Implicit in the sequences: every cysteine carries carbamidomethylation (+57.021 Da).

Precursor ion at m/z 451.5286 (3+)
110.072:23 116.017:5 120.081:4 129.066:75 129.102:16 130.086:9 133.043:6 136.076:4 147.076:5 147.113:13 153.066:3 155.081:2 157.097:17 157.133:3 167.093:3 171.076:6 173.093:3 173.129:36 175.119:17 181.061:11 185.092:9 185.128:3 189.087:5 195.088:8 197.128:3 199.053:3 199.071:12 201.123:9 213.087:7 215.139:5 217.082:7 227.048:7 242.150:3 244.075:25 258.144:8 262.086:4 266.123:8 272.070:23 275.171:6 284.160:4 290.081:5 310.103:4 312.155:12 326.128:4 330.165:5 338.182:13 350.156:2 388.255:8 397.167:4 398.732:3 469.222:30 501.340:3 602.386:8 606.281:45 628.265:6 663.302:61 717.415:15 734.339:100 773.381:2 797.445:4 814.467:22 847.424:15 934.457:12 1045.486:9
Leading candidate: ECESIAGHMYR, 99%
PTMs: only the fixed ones; Elemental formula: C55H85N17O19S2; Calculated mass: 1351.5649 Da; Mass error: -0.7 ppm; Bond coverage: 9 of 10; Precursor neutral mass: 1351.564 Da
Fragment assignments: 734.339 is y6; 129.066 is internal AG; 663.302 is y5; 606.281 is y4; 173.129 is internal SI-CO; 469.222 is y3; 272.070 is b2-H2O; 110.072 is immonium H; 175.119 is y1; 847.424 is y7; 338.182 is y2; 934.457 is y8; 312.155 is y8+++; 199.071 is internal ES-H2O; 201.123 is internal SI; 1045.486 is y9-H2O; 266.123 is internal AGH; 195.088 is internal GH; 217.082 is internal ES; 133.043 is immonium C(cam); 330.165 is internal ESI; 290.081 is b2; 189.087 is internal ES-CO; 262.086 is a2; 136.076 is immonium Y; 397.167 is internal AGHM; 326.128 is internal GHM; 157.133 is internal IA-CO; 167.093 is internal GH-CO; 242.150 is internal IAG; 185.128 is internal IA

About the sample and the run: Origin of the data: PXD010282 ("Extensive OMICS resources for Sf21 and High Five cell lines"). The study covers Spodoptera frugiperda and Trichoplusia ni. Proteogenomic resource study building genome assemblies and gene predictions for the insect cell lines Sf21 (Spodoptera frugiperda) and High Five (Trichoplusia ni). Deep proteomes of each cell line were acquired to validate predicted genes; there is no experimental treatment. Experimental condition: strain: Sf21; material: cells; extract: tryptic peptides, high pH reversed-phase prefractionated; method: MaxQuant Andromeda peak list, HCD FTMS. The sample was digested using trypsin. Where isotope peaks gave a fragment's charge, it was converted to its singly charged m/z.